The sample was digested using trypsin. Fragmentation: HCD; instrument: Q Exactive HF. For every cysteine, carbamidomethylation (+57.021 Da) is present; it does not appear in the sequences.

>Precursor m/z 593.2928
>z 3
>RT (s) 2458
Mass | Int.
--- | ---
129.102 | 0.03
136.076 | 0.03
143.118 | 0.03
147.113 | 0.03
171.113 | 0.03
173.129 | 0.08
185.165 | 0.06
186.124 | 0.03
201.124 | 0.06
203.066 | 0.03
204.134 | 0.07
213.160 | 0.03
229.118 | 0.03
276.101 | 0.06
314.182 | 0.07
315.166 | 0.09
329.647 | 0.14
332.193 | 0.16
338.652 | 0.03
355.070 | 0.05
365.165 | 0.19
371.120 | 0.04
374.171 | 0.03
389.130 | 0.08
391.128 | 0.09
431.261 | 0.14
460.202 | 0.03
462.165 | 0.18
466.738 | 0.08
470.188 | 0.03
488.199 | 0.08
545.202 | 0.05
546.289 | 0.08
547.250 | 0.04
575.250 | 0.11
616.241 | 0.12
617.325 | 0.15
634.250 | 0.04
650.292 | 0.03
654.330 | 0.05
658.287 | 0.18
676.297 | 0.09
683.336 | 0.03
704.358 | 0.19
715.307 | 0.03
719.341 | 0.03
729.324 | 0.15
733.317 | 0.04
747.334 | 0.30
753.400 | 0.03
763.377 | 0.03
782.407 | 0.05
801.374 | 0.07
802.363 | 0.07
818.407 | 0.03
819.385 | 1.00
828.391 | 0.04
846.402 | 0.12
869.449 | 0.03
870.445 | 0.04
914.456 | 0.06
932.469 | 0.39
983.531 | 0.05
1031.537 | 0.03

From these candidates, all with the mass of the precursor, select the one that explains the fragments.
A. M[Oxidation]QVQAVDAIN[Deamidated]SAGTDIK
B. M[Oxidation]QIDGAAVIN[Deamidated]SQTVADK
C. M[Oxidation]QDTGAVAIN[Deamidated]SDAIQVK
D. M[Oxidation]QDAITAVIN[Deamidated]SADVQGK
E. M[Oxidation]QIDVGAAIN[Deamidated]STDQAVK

Option D, M[Oxidation]QDAITAVIN[Deamidated]SADVQGK. How many b and y ions does each candidate match? 2 for A, 3 for B, 3 for C, 18 for D and 3 for E.

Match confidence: 0.99
Peak assignments:
819.385  y8
932.469  y9
747.334  b7
704.358  y7
658.287  b6-H2O
462.165  b4
332.193  y3
617.325  y6
729.324  b7-H2O
431.261  y4
846.402  b8
575.250  b5
315.166  y3-NH3
676.297  b6
391.128  b3
546.289  y5
389.130  internal-N[Deamidated]SAD
466.738  y9 2+
801.374  y8-H2O
802.363  y8-NH3
204.134  y2
314.182  y3-H2O
185.165  internal-VI-CO
201.124  internal-IN[Deamidated]-CO
276.101  b2
914.456  y9-H2O
782.407  b8-CH4SO
547.250  a5
828.391  b8-H2O
719.341  a7
229.118  internal-IN[Deamidated]
203.066  internal-N[Deamidated]S
186.124  y2-H2O
147.113  y1
129.102  y1-H2O
683.336  b7-CH4SO
213.160  internal-VI
143.118  internal-AV-CO
818.407  a8
171.113  internal-AV
1031.537  y10